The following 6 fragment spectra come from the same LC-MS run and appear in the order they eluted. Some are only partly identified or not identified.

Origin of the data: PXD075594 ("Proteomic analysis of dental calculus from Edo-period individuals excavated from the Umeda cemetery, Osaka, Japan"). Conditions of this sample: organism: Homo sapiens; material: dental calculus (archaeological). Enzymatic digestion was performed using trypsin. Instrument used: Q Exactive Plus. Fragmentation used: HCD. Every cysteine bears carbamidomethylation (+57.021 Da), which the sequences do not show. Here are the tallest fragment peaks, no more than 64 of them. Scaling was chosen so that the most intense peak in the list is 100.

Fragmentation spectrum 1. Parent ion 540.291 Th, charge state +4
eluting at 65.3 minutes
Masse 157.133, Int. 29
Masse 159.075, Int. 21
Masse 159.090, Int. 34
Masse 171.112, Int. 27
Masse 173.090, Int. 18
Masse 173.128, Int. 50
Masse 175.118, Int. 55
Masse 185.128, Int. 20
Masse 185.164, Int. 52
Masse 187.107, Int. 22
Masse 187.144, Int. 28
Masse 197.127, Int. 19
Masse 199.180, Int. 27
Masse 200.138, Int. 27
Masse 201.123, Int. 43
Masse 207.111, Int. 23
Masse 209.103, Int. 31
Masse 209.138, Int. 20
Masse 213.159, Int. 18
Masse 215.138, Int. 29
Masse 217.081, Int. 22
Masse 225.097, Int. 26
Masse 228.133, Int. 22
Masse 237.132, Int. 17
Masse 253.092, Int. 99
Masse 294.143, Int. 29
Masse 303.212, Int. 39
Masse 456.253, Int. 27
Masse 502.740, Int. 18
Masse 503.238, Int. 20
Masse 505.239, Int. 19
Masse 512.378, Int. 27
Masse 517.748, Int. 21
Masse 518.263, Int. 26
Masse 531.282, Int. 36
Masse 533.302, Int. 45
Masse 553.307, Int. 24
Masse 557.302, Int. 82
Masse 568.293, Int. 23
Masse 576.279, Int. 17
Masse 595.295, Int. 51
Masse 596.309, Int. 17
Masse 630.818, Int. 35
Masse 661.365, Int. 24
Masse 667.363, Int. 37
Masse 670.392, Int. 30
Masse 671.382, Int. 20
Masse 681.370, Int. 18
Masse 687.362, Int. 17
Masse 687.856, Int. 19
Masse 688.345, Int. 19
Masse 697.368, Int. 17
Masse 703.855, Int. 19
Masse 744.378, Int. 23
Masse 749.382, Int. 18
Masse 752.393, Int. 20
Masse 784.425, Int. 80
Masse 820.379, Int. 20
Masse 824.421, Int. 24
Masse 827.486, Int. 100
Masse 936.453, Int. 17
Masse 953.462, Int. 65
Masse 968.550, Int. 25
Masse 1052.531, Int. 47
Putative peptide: ERGITINIAHVEYQTEKR as its M+1 isotope (prob. 0.99)
Chemical formula: C93H153N29O30
Monoisotopic mass: 2156.1338 Da
Cleavages seen: 13 of 17
Assignments:
m/z 175.118: y1
m/z 303.212: y2
m/z 456.253: b4
m/z 518.263: y8-NH3^2+
m/z 533.302: y4
m/z 553.307: b10^2+
m/z 557.302: b5
m/z 595.295: y9^2+
m/z 630.818: y10^2+
m/z 661.365: y5
m/z 667.363: b12^2+
m/z 670.392: b6
m/z 687.362: y11^2+
m/z 744.378: y12^2+
m/z 784.425: b7
m/z 824.421: y6
m/z 953.462: y7
m/z 968.550: b9
m/z 1052.531: y8

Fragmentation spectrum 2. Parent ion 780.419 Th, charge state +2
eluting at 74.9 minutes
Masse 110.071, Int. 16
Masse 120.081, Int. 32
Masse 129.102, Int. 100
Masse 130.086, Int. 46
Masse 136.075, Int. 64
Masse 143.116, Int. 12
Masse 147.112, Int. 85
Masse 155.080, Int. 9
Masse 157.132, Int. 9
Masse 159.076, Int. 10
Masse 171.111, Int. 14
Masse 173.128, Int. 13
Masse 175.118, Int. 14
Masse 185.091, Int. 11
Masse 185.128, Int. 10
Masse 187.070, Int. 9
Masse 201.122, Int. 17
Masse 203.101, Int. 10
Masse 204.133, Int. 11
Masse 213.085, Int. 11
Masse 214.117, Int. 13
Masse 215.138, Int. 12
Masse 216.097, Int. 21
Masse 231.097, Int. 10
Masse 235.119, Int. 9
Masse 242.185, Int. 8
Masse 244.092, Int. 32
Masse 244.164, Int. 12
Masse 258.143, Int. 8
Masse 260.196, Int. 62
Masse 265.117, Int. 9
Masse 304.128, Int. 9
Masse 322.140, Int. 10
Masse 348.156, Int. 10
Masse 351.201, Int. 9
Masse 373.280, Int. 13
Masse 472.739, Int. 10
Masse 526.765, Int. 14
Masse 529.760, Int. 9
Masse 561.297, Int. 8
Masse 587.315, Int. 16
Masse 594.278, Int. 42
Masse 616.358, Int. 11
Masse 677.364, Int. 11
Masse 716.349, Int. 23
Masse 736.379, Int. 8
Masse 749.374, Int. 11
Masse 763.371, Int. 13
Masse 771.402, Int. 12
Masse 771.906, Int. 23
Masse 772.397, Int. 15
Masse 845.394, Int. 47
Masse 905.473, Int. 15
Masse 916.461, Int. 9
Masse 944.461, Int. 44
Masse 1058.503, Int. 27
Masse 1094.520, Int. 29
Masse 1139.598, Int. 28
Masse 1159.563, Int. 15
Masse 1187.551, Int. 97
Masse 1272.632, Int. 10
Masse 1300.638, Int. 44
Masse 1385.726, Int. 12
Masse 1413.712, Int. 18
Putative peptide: RETTVEEVNEILK (prob. 0.99)
Chemical formula: C66H114N18O25
Monoisotopic mass: 1558.8203 Da
Cleavages seen: 8 of 12
Assignments:
m/z 129.102: y1-H2O
m/z 130.086: y1-NH3
m/z 147.112: y1
m/z 173.128: int TV-CO
m/z 185.091: int TT-H2O
m/z 201.122: int TV
m/z 203.101: int TT
m/z 213.085: int ET-H2O
m/z 214.117: int VN
m/z 216.097: int NE-CO
m/z 231.097: int ET
m/z 242.185: y2-H2O
m/z 244.092: int NE
m/z 260.196: y2
m/z 373.280: y3
m/z 472.739: b8^2+
m/z 529.760: b9^2+
m/z 587.315: b5
m/z 594.278: b10^2+
m/z 616.358: y5
m/z 716.349: b6
m/z 771.402: prec-H2O^2+
m/z 771.906: prec-NH3^2+
m/z 845.394: b7
m/z 944.461: b8
m/z 1058.503: b9
m/z 1187.551: b10
m/z 1272.632: a11
m/z 1300.638: b11
m/z 1385.726: y12-H2O
m/z 1413.712: b12

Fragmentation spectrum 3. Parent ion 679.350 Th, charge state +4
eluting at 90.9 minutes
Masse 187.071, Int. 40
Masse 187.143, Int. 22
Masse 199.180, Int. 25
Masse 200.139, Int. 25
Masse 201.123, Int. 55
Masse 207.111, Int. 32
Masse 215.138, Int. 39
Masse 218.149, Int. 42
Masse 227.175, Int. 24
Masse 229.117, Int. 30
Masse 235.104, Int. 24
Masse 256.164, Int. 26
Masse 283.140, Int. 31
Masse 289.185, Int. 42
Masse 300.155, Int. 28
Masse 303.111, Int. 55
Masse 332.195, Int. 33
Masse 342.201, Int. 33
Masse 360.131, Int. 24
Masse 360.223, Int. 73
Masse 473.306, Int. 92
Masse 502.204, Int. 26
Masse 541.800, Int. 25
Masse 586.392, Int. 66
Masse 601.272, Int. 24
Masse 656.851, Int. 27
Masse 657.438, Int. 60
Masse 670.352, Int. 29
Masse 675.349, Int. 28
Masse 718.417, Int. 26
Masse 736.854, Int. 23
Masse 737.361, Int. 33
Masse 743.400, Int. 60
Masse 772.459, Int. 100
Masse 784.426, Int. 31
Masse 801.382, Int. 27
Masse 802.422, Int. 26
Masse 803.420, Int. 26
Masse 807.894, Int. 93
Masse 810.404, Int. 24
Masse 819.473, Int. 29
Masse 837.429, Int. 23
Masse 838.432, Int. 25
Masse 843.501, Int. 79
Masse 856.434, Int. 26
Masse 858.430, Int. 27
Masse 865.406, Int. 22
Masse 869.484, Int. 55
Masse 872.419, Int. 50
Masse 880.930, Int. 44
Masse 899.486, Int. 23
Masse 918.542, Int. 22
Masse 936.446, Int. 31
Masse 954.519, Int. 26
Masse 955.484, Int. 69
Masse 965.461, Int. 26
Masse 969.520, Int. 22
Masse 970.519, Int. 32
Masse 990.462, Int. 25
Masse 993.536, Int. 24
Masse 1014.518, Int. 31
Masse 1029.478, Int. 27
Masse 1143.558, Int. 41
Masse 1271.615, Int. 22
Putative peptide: AACAQVN(+0.98)KDRGLLTDEQADAIIAAAK (prob. 0.85)
Chemical formula: C113H192N34O41S
Monoisotopic mass: 2713.3705 Da
Cleavages seen: 13 of 25
Assignments:
m/z 187.071: int AD
m/z 187.143: int LT-CO
m/z 199.180: int LL-CO
m/z 200.139: y2-H2O
m/z 201.123: y2-NH3
m/z 215.138: int LT
m/z 218.149: y2
m/z 227.175: int LL
m/z 256.164: int IAA
m/z 289.185: y3
m/z 300.155: int DAI
m/z 303.111: b3
m/z 360.131: int CAQ
m/z 360.223: y4
m/z 473.306: y5
m/z 502.204: b5
m/z 541.800: y11-H2O^2+
m/z 586.392: y6
m/z 601.272: b6
m/z 657.438: y7
m/z 772.459: y8
m/z 807.894: b15^2+
m/z 843.501: y9
m/z 869.484: y17-H2O^2+
m/z 872.419: b16^2+
m/z 936.446: b17^2+
m/z 954.519: y10-NH3
m/z 1029.478: b19^2+

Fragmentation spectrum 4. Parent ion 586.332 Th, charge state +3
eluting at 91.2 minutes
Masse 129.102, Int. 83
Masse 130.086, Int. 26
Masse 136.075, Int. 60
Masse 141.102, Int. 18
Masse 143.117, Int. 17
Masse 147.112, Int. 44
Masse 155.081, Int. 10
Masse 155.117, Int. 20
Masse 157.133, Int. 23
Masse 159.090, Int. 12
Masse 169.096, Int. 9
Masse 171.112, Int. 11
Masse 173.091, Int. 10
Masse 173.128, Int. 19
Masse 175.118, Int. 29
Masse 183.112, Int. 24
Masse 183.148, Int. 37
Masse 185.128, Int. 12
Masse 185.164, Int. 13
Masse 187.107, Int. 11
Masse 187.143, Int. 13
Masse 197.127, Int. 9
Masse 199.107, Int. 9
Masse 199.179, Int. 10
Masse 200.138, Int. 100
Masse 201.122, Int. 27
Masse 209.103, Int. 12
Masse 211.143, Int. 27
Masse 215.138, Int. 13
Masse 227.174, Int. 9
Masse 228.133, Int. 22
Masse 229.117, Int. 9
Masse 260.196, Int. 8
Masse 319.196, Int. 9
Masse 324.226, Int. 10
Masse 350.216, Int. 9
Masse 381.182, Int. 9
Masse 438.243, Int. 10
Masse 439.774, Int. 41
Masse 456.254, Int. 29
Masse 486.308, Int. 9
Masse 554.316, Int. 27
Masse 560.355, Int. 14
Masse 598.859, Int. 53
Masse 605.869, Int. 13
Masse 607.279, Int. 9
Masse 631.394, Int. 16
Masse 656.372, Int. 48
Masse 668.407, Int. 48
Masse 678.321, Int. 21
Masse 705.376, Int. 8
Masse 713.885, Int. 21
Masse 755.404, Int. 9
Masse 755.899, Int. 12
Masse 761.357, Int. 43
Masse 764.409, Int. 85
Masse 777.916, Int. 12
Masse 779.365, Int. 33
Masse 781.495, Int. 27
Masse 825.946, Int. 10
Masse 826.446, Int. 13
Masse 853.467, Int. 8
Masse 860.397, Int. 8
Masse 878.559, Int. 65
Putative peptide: KWEYATVPLLVHATK as its M+1 isotope (prob. 0.99)
Chemical formula: C84H130N20O21
Monoisotopic mass: 1754.9719 Da
Cleavages seen: 9 of 14
Assignments:
m/z 129.102: y1-H2O
m/z 130.086: y1-NH3
m/z 136.075: Y immonium
m/z 147.112: y1
m/z 159.090: W immonium
m/z 319.196: y3
m/z 324.226: int PLL
m/z 350.216: int LVH
m/z 381.182: b6-H2O^2+
m/z 438.243: y4-H2O
m/z 439.774: y8^2+
m/z 456.254: y4
m/z 560.355: int PLLVH
m/z 607.279: b4
m/z 668.407: y6
m/z 678.321: b5
m/z 761.357: b6-H2O
m/z 779.365: b6
m/z 781.495: y7

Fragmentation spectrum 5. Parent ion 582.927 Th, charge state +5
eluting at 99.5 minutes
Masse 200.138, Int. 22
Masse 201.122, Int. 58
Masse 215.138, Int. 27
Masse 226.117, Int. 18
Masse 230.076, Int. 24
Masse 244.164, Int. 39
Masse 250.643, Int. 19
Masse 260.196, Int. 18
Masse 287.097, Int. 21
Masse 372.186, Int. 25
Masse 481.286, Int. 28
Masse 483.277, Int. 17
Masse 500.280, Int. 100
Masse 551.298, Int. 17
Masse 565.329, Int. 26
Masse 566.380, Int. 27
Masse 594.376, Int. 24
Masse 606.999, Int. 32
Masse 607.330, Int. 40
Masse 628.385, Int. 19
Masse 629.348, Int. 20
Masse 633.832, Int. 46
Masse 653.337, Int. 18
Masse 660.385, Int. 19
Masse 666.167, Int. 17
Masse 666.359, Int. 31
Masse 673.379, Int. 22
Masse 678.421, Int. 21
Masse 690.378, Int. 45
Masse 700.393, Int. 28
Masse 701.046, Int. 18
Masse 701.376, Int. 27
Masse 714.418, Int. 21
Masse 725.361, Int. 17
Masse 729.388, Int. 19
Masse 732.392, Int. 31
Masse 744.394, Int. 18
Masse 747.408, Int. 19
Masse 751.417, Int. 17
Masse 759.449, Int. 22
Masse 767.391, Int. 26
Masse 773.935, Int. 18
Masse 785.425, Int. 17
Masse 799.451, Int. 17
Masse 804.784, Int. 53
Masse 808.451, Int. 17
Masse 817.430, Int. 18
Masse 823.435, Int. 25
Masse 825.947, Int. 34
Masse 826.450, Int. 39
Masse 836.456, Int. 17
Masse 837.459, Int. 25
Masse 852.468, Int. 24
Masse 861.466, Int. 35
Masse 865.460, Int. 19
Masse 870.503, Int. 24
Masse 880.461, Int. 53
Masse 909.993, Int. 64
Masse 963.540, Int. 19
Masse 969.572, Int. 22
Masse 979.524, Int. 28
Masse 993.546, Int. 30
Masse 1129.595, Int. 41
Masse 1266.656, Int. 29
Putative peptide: VGN(+0.98)NLPLRNIPAGTLIHCVELKPGAGAK (prob. 0.30); VGNN(+0.98)LPLRNIPAGTLIHCVELKPGAGAK (prob. 0.30); VGNNLPLRN(+0.98)IPAGTLIHCVELKPGAGAK (prob. 0.25)
Assignments under the best match:
m/z 200.138: y2-H2O
m/z 201.122: y2-NH3
m/z 215.138: int TL
m/z 226.117: int PAG
m/z 230.076: int N(+0.98)N
m/z 250.643: y6^2+
m/z 287.097: int GN(+0.98)N
m/z 481.286: int PLRN
m/z 500.280: y6
m/z 606.999: y18^3+
m/z 607.330: y18^3+ M+1
m/z 628.385: y7
m/z 633.832: y12^2+
m/z 690.378: y13^2+
m/z 701.376: b14-NH3^2+
m/z 804.784: y23^3+
m/z 817.430: y16-NH3^2+
m/z 825.947: y16^2+
m/z 826.450: y16^2+ M+1
m/z 852.468: y17-H2O^2+
m/z 861.466: y17^2+
m/z 870.503: y9
m/z 909.993: y18^2+
m/z 969.572: y10
m/z 979.524: b9
m/z 1129.595: y11
m/z 1266.656: y12

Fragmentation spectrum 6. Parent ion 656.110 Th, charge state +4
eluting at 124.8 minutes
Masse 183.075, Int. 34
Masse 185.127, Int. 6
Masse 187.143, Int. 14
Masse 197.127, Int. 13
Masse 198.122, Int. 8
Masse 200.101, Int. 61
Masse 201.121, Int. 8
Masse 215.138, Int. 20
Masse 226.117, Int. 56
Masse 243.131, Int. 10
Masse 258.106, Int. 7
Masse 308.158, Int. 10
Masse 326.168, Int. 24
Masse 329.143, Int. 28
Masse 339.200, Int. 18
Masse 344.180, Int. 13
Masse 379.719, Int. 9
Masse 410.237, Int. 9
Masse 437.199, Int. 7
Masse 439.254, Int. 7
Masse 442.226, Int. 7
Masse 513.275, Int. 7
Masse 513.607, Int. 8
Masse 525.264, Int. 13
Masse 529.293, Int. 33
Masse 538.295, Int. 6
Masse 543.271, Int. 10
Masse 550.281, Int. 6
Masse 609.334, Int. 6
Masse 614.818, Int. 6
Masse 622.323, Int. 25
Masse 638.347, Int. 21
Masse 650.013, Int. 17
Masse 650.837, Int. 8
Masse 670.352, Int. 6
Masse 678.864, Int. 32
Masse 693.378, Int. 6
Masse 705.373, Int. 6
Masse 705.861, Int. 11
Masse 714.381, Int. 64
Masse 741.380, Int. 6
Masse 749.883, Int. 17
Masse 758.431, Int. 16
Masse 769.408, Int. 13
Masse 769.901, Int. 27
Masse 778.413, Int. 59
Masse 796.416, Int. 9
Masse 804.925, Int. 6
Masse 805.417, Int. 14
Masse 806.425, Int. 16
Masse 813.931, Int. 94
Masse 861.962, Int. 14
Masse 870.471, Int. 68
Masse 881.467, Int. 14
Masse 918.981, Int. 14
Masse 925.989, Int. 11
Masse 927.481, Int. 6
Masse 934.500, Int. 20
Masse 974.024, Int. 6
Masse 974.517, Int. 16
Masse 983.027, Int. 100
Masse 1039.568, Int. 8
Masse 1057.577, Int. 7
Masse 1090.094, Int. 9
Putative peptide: AQELTLPQIAQAIADLADRARNNK as its M+1 isotope (prob. 0.99)
Chemical formula: C111H190N36O37
Monoisotopic mass: 2619.4093 Da
Cleavages seen: 14 of 23
Assignments:
m/z 183.075: b2-NH3
m/z 185.127: int IA
m/z 187.143: int LT-CO
m/z 197.127: int LT-H2O
m/z 198.122: int PQ-CO
m/z 200.101: b2
m/z 215.138: int LT
m/z 226.117: int PQ
m/z 243.131: int EL
m/z 258.106: int QE
m/z 326.168: int ELT-H2O
m/z 329.143: b3
m/z 339.200: int LPQ
m/z 344.180: int ELT
m/z 379.719: y6^2+
m/z 410.237: int PQIA
m/z 442.226: b4
m/z 525.264: b5-H2O
m/z 529.293: y9^2+
m/z 538.295: int PQIAQ
m/z 543.271: b5
m/z 609.334: int PQIAQA
m/z 622.323: y11^2+
m/z 638.347: b6-H2O
m/z 670.352: y12-NH3^2+
m/z 678.864: y12^2+
m/z 693.378: y19^3+
m/z 705.373: y13-H2O^2+
m/z 714.381: y13^2+
m/z 758.431: y6
m/z 769.408: y14-H2O^2+
m/z 769.901: y14-NH3^2+
m/z 778.413: y14^2+
m/z 804.925: y15-H2O^2+
m/z 805.417: y15-NH3^2+
m/z 813.931: y15^2+
m/z 861.962: y16-NH3^2+
m/z 870.471: y16^2+
m/z 881.467: b8
m/z 925.989: y17-NH3^2+
m/z 934.500: y17^2+
m/z 974.024: y18-H2O^2+
m/z 974.517: y18-NH3^2+
m/z 983.027: y18^2+
m/z 1039.568: y19^2+
m/z 1057.577: y9
m/z 1090.094: y20^2+